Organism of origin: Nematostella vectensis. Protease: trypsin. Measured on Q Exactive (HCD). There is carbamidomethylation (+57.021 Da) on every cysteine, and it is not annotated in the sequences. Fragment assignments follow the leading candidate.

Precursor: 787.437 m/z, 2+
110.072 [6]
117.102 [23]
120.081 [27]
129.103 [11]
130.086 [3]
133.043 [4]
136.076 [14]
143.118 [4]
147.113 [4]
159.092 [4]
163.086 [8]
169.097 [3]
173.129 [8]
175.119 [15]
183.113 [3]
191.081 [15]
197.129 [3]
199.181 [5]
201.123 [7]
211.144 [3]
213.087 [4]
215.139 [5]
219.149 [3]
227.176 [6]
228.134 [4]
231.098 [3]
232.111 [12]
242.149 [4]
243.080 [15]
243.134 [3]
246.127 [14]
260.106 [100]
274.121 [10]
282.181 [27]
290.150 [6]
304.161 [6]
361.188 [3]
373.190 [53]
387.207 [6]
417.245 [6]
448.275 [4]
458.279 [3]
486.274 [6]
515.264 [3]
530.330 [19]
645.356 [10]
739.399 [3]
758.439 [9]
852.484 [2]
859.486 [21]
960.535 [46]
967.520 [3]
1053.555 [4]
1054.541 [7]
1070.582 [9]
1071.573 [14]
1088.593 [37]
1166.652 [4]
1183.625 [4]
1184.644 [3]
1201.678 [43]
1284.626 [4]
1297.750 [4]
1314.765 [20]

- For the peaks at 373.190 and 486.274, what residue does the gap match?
  The spacing comes out at 113.084. That corresponds to leucine or isoleucine (L/I), residue mass 113.084.

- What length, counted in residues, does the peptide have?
  Residue count: 13.

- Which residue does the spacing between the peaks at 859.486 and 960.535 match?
  Gap: 101.049 | Match: threonine (T) | Residue mass: 101.048

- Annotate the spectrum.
  175.119 is y1, 304.161 is y2, 417.245 is y3, 530.330 is y4, 645.356 is y5, 758.439 is y6, 859.486 is y7, 960.535 is y8, 1088.593 is y9, 1201.678 is y10, 1314.765 is y11, 260.106 is b2, 373.190 is b3, 486.274 is b4, 1070.582 is y9-18, 1071.573 is y9-17, 1184.644 is y10-17, 232.111 is a2, 458.279 is a4, 197.129 is int TL-18, 199.181 is int IL-28, 215.139 is int TL, 227.176 is int IL, 242.149 is int LQ, 243.134 is int LE, 246.127 is int CI-28, 274.121 is int CI, 387.207 is int CIL, 515.264 is int CILQ, 133.043 is imm(C(cam))

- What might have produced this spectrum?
  #1 VCILQTTLDLLER - confident

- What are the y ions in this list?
  y1, y2, y3, y4, y5, y6, y7, y8, y9, y10 and y11.

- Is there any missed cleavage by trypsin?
  No missed cleavages.